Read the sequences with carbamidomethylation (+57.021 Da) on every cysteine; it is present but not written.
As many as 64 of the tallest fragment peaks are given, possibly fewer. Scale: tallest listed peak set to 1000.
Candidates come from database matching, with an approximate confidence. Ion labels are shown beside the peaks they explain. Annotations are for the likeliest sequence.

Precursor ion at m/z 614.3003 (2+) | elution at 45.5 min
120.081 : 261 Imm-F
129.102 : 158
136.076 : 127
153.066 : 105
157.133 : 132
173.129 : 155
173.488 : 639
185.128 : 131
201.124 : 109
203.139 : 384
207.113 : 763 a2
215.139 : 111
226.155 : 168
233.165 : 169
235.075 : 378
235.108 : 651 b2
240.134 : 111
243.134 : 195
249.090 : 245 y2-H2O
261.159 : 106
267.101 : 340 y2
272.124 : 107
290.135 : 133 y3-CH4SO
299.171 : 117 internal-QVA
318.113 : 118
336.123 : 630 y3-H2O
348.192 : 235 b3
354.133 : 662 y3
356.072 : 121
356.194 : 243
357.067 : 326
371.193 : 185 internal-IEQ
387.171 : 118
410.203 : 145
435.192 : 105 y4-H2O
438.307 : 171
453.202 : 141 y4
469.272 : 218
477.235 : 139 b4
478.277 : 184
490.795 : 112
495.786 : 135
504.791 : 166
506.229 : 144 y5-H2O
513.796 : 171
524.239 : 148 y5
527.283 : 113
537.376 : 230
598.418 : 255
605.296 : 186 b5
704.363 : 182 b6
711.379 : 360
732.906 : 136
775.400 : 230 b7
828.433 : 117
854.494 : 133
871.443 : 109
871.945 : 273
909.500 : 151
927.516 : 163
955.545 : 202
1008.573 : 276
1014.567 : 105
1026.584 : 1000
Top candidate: SFIEQVAVSM[Oxidation]T (0.99)
PTMs: oxidation on M10; Elemental formula: C53H86N12O19S; Calculated monoisotopic mass: 1226.5853 Da; Precursor mass error: +0.6 ppm; Matched intensity: 38%; Species: Homo sapiens; Measured neutral mass: 1226.586 Da; Order not shown by the fragments: S1-F2, M10-T11

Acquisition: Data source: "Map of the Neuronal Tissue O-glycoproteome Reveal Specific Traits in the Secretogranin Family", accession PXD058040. Sample organism: Homo sapiens. Sample conditions: strain: SH-SY5Y; material: conditioned culture medium (secretome); genotype: wild type; medium: serum-free RPMI. Cleavage enzyme: trypsin. Recorded with HCD fragmentation (instrument: Orbitrap Fusion).